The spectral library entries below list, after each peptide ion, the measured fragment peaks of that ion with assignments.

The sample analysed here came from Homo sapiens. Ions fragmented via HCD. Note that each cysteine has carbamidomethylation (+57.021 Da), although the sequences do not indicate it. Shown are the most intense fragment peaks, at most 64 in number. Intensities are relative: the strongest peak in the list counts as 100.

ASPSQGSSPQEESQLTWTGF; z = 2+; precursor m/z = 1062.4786
120.081; 16.28 [Imm-F]
130.065; 34.30
159.076; 35.91 [b2]
159.091; 100.00 [Imm-W]
166.086; 36.18 [y1]
185.092; 20.65 [internal SP]
216.097; 15.71 [internal SQ]
223.108; 20.15 [y2]
260.139; 23.66 [internal TW-CO]
270.123; 7.22 [internal TW-H2O]
271.107; 8.75
288.133; 85.64 [internal TW]
295.140; 24.99 [internal PSQ-H2O]
313.151; 56.15 [internal PSQ]
324.155; 62.16 [y3]
325.154; 15.25 [b4-H2O]
329.191; 12.92
355.159; 17.43 [internal PQE]
370.171; 8.91 [internal PSQG]
389.182; 17.19 [internal TWT]
439.192; 8.62
453.206; 17.10 [b5-H2O]
457.202; 23.34 [internal PSQGS]
471.219; 23.45 [b5]
484.203; 23.29 [internal PQEE]
493.211; 17.60
509.208; 7.81
510.234; 44.21 [y4]
528.240; 16.61 [b6]
544.234; 22.74 [internal PSQGSS]
571.238; 22.01 [internal PQEES]
593.271; 18.52 [y5-H2O]
597.261; 25.88 [b7-H2O]
611.279; 15.93 [y5]
615.273; 24.72 [b7]
666.283; 19.03
667.273; 17.43
678.304; 7.72
684.293; 39.65 [b8-H2O]
699.297; 16.35 [internal PQEESQ]
702.302; 35.96 [b8]
724.363; 15.31 [y6]
728.827; 7.37
799.360; 7.93 [b9]
812.379; 24.35
812.867; 27.49
891.895; 7.56
895.412; 22.84
913.429; 7.06
927.414; 18.25 [b10]
994.523; 18.82
1027.452; 8.91
1056.471; 14.04
1057.460; 7.97
1126.497; 7.34
1129.075; 6.96
1185.511; 18.76 [b12]
1242.524; 8.31
1400.602; 15.55 [b14]
1422.653; 18.57 [y12]
1438.679; 7.06
1513.672; 16.31 [b15]
1596.714; 18.04 [y14]
1597.728; 19.84 [y14 isotope]
How sure: very strong, 99%

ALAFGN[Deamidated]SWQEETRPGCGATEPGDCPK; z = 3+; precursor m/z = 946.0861
120.082; 27.34 [Imm-F]
129.103; 9.18 [y1-H2O]
136.077; 8.27
147.113; 9.69 [y1]
157.122; 3.49
157.134; 64.94 [a2]
159.092; 3.49 [Imm-W]
185.129; 100.00 [b2]
191.119; 26.07 [internal AF-CO]
211.145; 4.75
219.114; 11.79 [internal AF]
226.155; 7.51 [y2-H2O]
244.166; 44.12 [y2]
250.121; 13.84
256.166; 84.96 [b3]
276.134; 4.31 [internal AFG]
278.115; 21.11
308.090; 3.59
313.189; 4.00
347.173; 9.25
375.239; 11.38
385.136; 15.28
404.197; 32.01 [y3]
478.196; 3.30
498.219; 3.56
664.812; 3.95
673.297; 69.09 [y6]
673.781; 9.11
751.327; 16.24 [y14++]
801.856; 18.81 [y15++]
812.006; 3.77
812.341; 12.92
855.356; 3.61
861.025; 9.26
861.365; 28.12
866.374; 20.08 [y16++]
879.032; 3.68
885.379; 8.36 [y8-H2O]
903.382; 4.17 [y8]
922.397; 9.14 [y17-NH3++]
930.900; 27.95 [y17++]
931.401; 36.50 [y17++ isotope]
940.077; 3.43 [parent-H2O+++]
986.410; 13.27 [y18-NH3++]
994.930; 28.69 [y18++]
1006.493; 6.97
1031.428; 3.38 [y10]
1032.434; 7.26
1087.971; 27.66 [y19++]
1088.472; 49.54 [b10-NH3]
1089.452; 13.09
1131.490; 22.99 [y20++]
1131.989; 39.43 [y20++ isotope]
1180.474; 3.23 [y21-NH3++]
1189.004; 32.91 [y21++]
1190.487; 9.53
1208.991; 8.23 [y22-NH3++]
1217.517; 71.63 [y22++]
1241.596; 12.68
1291.063; 22.11 [y23++]
1318.536; 4.17 [b12-NH3]
1326.572; 17.00 [y24++]
1328.619; 3.95
1345.545; 9.70 [y13]
How sure: strong, 95%

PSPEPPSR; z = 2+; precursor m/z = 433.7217
157.097; 24.62 [a2]
167.081; 2.69 [b2-H2O]
175.119; 2.05 [y1]
185.092; 22.09 [b2]
199.107; 16.41 [internal PE-CO]
210.950; 1.45
227.102; 25.61 [internal PE]
228.632; 19.08 [y4++]
300.155; 1.62
314.133; 1.99 [internal SPE]
332.674; 1.98 [y6-H2O++]
341.679; 35.55 [y6++]
359.203; 5.04 [y3]
385.195; 4.48 [y7++]
396.222; 2.87
411.187; 1.99 [b4]
438.244; 2.29 [y4-H2O]
439.228; 5.35 [y4-NH3]
456.256; 100.00 [y4]
567.287; 1.94 [y5-H2O]
585.297; 8.11 [y5]
665.331; 1.08 [y6-NH3]
682.350; 52.93 [y6]
751.379; 1.24 [y7-H2O]
769.383; 17.30 [y7]
779.368; 3.08
How sure: very strong, 99%